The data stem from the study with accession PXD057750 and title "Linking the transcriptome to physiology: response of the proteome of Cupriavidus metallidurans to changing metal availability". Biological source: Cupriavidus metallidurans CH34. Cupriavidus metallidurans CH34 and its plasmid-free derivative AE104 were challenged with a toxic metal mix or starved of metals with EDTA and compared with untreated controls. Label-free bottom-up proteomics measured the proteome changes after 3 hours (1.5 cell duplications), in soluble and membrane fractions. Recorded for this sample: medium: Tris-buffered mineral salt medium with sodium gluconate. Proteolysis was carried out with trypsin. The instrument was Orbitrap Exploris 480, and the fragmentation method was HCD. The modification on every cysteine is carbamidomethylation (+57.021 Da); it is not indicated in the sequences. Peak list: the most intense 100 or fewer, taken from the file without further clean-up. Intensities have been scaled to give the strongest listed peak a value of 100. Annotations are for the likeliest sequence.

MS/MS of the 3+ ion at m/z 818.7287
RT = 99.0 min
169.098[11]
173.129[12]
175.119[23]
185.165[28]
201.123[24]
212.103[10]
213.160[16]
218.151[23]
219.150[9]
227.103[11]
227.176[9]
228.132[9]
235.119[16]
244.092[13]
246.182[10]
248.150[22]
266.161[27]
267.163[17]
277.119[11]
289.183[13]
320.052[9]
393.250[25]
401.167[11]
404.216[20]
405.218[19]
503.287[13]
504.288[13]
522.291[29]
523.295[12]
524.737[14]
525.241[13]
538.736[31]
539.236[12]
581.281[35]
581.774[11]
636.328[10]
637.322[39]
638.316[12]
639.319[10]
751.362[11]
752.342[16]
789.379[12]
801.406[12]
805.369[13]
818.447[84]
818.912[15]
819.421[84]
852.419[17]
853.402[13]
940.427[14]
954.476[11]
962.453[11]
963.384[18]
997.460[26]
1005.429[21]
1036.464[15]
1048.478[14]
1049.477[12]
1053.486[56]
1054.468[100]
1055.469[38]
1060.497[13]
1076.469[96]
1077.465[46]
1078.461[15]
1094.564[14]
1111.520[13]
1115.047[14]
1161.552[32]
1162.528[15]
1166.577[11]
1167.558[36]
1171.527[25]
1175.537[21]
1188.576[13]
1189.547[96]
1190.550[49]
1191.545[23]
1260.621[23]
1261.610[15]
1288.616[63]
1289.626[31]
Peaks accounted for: y2 = 246.182; y3 = 393.250; y4 = 522.291; y5 = 636.328; y6 = 751.362; y7 = 852.419; y10 = 1053.486; y11 = 1166.577; b4 = 401.167; b9 = 1005.429; b10 = 1076.469; b10²⁺ = 538.736; b11 = 1189.547; b12 = 1288.616; y10-NH3 = 1036.464; y22-NH3²⁺ = 1162.528; b11-H2O = 1171.527; a2 = 201.123; a10 = 1048.478; a11 = 1161.552; a12 = 1260.621; internal-LGG = 228.132; y4 M+1 = 523.295; b10²⁺ M+1 = 539.236; a10 M+1 = 1049.477; b10 M+1 = 1077.465; b10 M+2 = 1078.461; b11 M+1 = 1190.550; b11 M+2 = 1191.545; b12 M+1 = 1289.626
Leading candidate: LN(+0.98)GDFADRDAIVLGGSTDNEFVK - strong, 90%
Molecular formula: C106H164N28O39
Monoisotopic mass: 2453.1710 Da
Intensity explained: 44%
Protein match: Alkyl hydroperoxide reductase C (ahpC, Q1LLZ7)
Location: 67-89
Taxon: Cupriavidus metallidurans
Observed mass: 2453.164 Da
Order taken from the database: L1-D4, F5-D9, G14-S16, V22-K23